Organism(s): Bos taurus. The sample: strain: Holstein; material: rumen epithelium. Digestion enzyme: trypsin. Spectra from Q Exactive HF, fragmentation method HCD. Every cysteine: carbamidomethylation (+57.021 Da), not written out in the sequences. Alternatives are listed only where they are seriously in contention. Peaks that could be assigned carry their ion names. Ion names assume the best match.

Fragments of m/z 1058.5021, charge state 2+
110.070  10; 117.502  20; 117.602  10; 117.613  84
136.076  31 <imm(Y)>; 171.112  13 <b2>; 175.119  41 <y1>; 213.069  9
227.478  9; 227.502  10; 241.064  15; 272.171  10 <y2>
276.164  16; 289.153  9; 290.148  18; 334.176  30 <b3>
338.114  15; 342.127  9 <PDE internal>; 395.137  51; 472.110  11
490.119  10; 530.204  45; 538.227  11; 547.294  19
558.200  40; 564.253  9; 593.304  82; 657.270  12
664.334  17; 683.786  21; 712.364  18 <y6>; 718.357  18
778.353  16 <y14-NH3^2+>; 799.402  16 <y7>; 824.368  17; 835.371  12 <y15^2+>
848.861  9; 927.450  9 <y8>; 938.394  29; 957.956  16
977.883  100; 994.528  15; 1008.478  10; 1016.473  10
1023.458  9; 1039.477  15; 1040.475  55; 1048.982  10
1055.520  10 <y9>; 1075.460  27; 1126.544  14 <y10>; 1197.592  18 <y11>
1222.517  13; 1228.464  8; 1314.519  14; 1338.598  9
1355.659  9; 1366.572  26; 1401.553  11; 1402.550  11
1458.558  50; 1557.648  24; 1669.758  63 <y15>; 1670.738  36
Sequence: VAYIPDEMAAQQSPSQQPR
How sure: highly likely
Calculated mass: 2115.0055 Da | Error: -7.5 ppm | Cleavages seen: 11 of 18 | Protein: Insulin like growth factor 2 mRNA binding protein 3 (IGF2BP3, A0AAA9S0Y0) | Species: Bos taurus | Neutral mass: 2114.990 Da